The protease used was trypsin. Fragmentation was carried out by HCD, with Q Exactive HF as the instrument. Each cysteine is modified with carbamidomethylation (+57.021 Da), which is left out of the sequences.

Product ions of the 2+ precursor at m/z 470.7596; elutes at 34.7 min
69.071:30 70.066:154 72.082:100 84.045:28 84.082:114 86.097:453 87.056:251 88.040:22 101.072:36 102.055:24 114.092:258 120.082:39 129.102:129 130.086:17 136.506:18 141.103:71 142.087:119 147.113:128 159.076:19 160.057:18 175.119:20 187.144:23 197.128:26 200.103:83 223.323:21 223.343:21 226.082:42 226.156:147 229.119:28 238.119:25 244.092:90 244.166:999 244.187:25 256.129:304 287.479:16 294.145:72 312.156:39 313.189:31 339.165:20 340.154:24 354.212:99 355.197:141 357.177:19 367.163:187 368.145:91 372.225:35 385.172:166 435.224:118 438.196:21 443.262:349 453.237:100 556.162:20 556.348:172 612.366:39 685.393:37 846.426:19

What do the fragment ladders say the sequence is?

Neutral precursor mass: 939.505 Da, from m/z 470.7596 at charge 2+.

The y series goes from the C-terminus, and its starting value is water plus a proton (19.018):
y1 147.113: +128.095 = K
y2 244.166: +97.053 = P
y3 372.225: +128.059 = Q
y4 443.262: +71.037 = A
y5 556.348: +113.086 = L/I
y6 685.393: +129.045 = E
Difference between MH+ and the last y ion: 255.12 = a gap of unknown composition

b series, read from the N-terminus, starting from a proton (1.007):
b1 142.087: +141.080 = L/I with the terminal +27.99
b2 256.129: +114.042 = N
b3 385.172: +129.043 = E

The peptide that matches is (+27.99)-INEIAQPK, with a calculated mass of 939.503 Da. The ladders do not distinguish L from I.

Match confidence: probable
Matched peaks: immonium P at 70.066 | immonium E-H2O at 84.045 | immonium K-NH3 at 84.082 | immonium L/I at 86.097 | immonium N at 87.056 | immonium Q at 101.072 | immonium E at 102.055 | a1 at 114.092 | y1-H2O at 129.102 | y1-NH3 at 130.086 | b1 at 142.087 | y1 at 147.113 | int. AQ at 200.103 | int. NE-H2O at 226.082 | y2-H2O at 226.156 | b2-H2O at 238.119 | int. NE at 244.092 | y2 at 244.166 | b2 at 256.129 | int. IAQ at 313.189 | y3-H2O at 354.212 | y3-NH3 at 355.197 | a3 at 357.177 | b3-H2O at 367.163 | b3-NH3 at 368.145 | y3 at 372.225 | b3 at 385.172 | y4 at 443.262 | y5 at 556.348 | y6 at 685.393